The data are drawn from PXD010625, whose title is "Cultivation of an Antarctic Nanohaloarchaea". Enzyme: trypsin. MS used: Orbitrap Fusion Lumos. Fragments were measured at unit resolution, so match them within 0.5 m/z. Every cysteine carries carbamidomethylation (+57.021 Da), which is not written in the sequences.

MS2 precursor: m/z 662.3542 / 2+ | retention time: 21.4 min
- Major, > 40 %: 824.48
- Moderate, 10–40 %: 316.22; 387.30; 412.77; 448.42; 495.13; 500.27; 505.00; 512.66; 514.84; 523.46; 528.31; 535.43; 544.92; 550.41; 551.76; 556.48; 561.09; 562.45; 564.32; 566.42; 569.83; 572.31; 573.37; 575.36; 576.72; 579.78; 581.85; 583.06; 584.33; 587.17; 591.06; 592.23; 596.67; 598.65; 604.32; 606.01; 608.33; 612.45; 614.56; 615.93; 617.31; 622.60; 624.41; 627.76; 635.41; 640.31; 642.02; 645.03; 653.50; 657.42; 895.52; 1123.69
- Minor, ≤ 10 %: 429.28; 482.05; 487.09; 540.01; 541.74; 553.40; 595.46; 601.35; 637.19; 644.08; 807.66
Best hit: LSDLAPDHKATR (high)
Modifications: none
Chemical formula: C56H94N18O19
Precursor error: -0.3 ppm
Explained intensity: 29%
Backbone bonds with an ion: 6 of 11
Measured neutral mass: 1322.694 Da
Ions assigned: 612.45 = y5+, 824.48 = y7+, 412.77 = y7++, 895.52 = y8+, 448.42 = y8++, 505.00 = y9++, 1123.69 = y10+, 562.45 = y10++, 606.01 = y11++, 316.22 = b3+, 429.28 = b4+, 500.27 = b5+, 653.50 = precursor-H2O++